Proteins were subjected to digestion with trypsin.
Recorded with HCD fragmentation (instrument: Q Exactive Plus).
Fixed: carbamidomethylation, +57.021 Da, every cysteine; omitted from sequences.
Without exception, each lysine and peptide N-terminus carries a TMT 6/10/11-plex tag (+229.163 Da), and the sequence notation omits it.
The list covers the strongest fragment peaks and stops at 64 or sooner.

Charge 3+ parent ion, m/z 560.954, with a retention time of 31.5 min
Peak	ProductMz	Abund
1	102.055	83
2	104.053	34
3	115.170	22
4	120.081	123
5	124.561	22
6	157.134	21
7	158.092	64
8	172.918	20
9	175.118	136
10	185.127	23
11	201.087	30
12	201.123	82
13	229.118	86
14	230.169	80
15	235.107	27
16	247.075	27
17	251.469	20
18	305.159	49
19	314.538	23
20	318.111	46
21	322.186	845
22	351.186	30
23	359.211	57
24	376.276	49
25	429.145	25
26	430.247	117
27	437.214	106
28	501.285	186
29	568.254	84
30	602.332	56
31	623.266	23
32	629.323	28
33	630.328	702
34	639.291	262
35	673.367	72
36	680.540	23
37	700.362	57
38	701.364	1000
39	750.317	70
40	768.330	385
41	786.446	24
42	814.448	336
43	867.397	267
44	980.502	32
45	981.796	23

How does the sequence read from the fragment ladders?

Precursor: m/z 560.954; charge: 3+; neutral mass: 1679.840 Da.

Reading the y ions from the C-terminus, with water plus a proton (19.018) as the start:
y1 175.118: +156.100 = R
y2 322.186: +147.068 = F
y3 437.214: +115.028 = D
y4 568.254: +131.040 = M
y5 639.291: +71.037 = A
y6 768.330: +129.039 = E
y7 867.397: +99.067 = V
Mass difference, last y ion to MH+: 813.45 = a stretch that the mass alone does not identify

Series: b; read from: N-terminus; start: a proton (1.007):
b1 359.211: +358.204 = E with the terminal +229.16
b2 430.247: +71.036 = A
b3 501.285: +71.038 = A
b4 630.328: +129.043 = E
b5 701.364: +71.036 = A
b6 814.448: +113.084 = L/I

Matched peptide: EAAEAIVEAMDFR. Calculated mass: 1679.839 Da. The masses do not tell L from I, so that choice is not read from the ladders.

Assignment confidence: 0.99
Interpreted peaks:
175.118	y1
322.186	y2
437.214	y3
568.254	y4
639.291	y5
768.330	y6
867.397	y7
359.211	b1
430.247	b2
501.285	b3
630.328	b4
701.364	b5
814.448	b6
158.092	y1-NH3
305.159	y2-NH3
750.317	y6-H2O
602.332	a4
673.367	a5
157.134	internal AI-CO
185.127	internal AI
201.087	internal AE
201.123	internal VE-CO
229.118	internal VE
247.075	internal MD
318.111	internal AMD
102.055	immonium E
104.053	immonium M
120.081	immonium F
230.169	tag ion